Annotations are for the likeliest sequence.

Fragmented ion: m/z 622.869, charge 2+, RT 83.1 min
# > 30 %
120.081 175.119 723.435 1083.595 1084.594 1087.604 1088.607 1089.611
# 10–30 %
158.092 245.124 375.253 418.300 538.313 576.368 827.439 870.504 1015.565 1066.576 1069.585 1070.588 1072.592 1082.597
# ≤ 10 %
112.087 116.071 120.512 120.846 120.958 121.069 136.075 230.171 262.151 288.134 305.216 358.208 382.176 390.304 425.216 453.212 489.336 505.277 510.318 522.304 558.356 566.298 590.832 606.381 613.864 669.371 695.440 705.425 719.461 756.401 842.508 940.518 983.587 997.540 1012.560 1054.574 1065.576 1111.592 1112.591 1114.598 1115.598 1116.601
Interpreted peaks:
R-NH3 immonium	112.087
F immonium	120.081
y1-NH3	158.092
y1	175.119
y2-NH3	245.124
y2	262.151
intact tag	305.216
y3-NH3	358.208
SFF internal	382.176
a1	390.304
b1	418.300
ASFF internal	453.212
b2	489.336
y4-NH3	505.277
y4	522.304
b3-H2O	558.356
b3	576.368
parent-H2O++	613.864
y5	669.371
a4	695.440
b4-H2O	705.425
b4	723.435
y6	756.401
y7	827.439
a5	842.508
b5	870.504
b6	983.587
Sequences that fit: {"(+304.21)-LASFFLSR": "99%"}
Mods: a TMTpro tag on the N-terminus | Chemical formula: C53[13C]7H94N12[15N]2O14 | Calculated monoisotopic mass: 1243.7249 Da | Intensity explained: 36% | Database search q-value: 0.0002 | From protein: Proline-, glutamic acid- and leucine-rich protein 1 (PELP1, Q8IZL8) | Location: 217-224 | Residues the ladder does not order: none

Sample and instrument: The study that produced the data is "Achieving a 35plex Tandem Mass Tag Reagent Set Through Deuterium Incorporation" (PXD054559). The sample under study is from Homo sapiens. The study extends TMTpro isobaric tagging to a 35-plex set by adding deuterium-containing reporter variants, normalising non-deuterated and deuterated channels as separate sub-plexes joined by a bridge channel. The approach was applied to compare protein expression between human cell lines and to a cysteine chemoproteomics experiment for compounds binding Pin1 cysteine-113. Enzyme: trypsin. Acquired with HCD fragmentation.